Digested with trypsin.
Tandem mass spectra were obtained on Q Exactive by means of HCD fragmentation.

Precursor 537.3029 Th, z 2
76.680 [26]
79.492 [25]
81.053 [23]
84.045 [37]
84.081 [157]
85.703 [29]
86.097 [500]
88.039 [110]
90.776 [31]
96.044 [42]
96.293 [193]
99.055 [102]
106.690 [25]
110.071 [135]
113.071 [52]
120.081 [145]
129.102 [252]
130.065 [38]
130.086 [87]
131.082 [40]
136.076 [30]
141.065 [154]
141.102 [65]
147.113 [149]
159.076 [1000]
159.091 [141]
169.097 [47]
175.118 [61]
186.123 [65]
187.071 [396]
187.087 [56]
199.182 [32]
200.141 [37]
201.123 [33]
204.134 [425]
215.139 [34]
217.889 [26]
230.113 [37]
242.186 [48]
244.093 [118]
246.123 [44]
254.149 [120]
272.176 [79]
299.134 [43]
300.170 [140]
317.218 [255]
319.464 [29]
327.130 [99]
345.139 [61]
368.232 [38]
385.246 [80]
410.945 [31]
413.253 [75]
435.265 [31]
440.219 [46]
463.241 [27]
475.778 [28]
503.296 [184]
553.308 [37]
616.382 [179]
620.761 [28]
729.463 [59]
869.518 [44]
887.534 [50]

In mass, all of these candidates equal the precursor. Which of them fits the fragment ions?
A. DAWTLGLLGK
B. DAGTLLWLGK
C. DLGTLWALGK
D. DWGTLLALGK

Option B. Match counts for b and y ions: 5 for A, 10 for B, 3 for C and 3 for D.

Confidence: 99%
Ions assigned: 84.081 = K-NH3 immonium; 86.097 = L/I immonium; 88.039 = a1; 129.102 = y1-H2O; 130.086 = y1-NH3; 147.113 = y1; 159.076 = a2; 159.091 = W immonium; 186.123 = y2-H2O; 187.071 = b2; 204.134 = y2; 215.139 = internal-TL; 230.113 = internal-AGT; 244.093 = b3; 272.176 = internal-LW-CO; 300.170 = internal-LW; 317.218 = y3; 327.130 = b4-H2O; 345.139 = b4; 385.246 = internal-GTLL; 413.253 = internal-LLW; 435.265 = y8-H2O 2+; 503.296 = y4; 616.382 = y5; 729.463 = y6; 869.518 = y8-H2O; 887.534 = y8